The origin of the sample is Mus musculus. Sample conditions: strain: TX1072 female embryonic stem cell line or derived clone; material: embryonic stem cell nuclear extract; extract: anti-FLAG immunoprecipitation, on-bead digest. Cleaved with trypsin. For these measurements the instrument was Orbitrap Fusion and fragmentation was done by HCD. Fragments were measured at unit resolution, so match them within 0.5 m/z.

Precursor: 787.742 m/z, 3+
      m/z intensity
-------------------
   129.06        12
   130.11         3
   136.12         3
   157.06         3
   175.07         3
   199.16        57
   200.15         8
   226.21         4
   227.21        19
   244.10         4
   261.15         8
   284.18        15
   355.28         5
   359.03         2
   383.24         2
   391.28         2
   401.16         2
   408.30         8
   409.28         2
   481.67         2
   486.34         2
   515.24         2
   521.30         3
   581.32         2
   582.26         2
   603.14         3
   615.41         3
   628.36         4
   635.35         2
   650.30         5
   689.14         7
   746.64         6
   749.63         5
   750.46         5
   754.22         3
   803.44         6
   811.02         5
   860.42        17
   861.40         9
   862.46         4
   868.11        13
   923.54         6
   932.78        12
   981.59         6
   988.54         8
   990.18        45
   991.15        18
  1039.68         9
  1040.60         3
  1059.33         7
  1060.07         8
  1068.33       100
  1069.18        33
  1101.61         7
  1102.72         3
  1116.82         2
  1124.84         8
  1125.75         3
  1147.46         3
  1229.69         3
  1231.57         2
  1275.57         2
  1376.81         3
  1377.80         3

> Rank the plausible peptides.
1) IIGVDENEDFQLKGPANIFNK | fairly confident
2) IIGVDENEDFQIKGPANIFNK | doubtful
The sequence fits with Ile and with Leu.

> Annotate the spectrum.
129.06  y1-H2O
199.16  a2
227.21  b2
244.10  y2-NH3
261.15  y2
284.18  b3
355.28  a4
383.24  b4
391.28  y3-NH3
408.30  y3
409.28  y3 13C
521.30  y4
615.41  y11(2+)
635.35  y5
689.14  y12(2+)
746.64  y13(2+)
803.44  y7
811.02  y14(2+)
860.42  y8
861.40  y8 13C
868.11  y15(2+)
923.54  y16-H2O(2+)
932.78  y16(2+)
988.54  y9
990.18  y17(2+)
1039.68  y18(2+)
1068.33  y19(2+)
1101.61  y10
1102.72  y10 13C
1124.84  y20(2+)
1229.69  y11
1376.81  y12
1377.80  y12 13C

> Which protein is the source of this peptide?
LINE-1 retrotransposable element ORF1 protein (O08905), residues 209 to 229 (not unique: other genes encoding it, 7).

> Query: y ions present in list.
y2, y3, y4, y5, y7, y8, y9, y10, y11, y12, y13, y14, y15, y16, y17, y18, y19 and y20.

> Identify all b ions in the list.
b2, b3 and b4.